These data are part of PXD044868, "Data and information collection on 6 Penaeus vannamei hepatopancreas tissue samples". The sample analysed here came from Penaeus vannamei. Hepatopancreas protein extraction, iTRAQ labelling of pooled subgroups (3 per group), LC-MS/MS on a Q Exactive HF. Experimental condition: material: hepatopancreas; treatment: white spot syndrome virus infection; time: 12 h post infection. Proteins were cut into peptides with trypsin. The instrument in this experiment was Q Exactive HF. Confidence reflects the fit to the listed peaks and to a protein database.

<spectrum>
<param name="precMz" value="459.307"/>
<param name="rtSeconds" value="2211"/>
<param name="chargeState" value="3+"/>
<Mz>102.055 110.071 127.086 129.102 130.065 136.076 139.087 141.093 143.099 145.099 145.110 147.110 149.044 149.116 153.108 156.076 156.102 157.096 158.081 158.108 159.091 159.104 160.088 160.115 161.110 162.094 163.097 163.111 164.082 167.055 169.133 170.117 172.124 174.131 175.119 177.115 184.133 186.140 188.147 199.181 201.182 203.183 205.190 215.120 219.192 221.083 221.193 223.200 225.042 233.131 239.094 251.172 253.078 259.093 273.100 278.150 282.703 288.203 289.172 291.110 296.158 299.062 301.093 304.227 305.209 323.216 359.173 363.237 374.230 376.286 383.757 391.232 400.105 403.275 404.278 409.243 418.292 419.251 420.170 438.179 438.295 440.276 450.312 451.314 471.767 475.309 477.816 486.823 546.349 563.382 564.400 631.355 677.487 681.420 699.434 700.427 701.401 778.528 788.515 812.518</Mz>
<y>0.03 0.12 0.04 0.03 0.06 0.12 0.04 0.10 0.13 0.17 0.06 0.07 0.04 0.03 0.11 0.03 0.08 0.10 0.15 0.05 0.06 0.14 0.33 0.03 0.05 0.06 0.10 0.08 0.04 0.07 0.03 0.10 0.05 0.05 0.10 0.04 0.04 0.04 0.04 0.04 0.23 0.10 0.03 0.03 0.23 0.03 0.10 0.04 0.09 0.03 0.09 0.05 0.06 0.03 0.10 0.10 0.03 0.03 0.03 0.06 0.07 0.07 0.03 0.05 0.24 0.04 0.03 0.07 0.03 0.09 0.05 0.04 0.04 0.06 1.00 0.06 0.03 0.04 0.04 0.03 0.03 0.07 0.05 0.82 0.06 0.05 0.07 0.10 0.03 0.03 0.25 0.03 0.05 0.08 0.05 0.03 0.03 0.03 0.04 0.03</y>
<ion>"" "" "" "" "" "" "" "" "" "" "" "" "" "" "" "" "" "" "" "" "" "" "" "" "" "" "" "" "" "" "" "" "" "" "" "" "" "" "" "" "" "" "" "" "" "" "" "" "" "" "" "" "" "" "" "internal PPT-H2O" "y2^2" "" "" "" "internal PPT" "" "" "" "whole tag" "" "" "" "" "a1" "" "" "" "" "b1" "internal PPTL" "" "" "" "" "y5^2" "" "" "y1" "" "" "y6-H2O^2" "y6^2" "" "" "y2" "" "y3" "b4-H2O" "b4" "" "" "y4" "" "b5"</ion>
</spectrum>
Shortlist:
* [+304.2054]-VPPTLIK[+304.2054] (0.95)
Mods: an iTRAQ 8-plex tag on the N-terminus and an iTRAQ 8-plex tag on K7; Calculated monoisotopic mass: 1374.9060 Da; Explained intensity: 36%; Backbone bonds with an ion: 6 of 6; Neutral mass: 1374.899 Da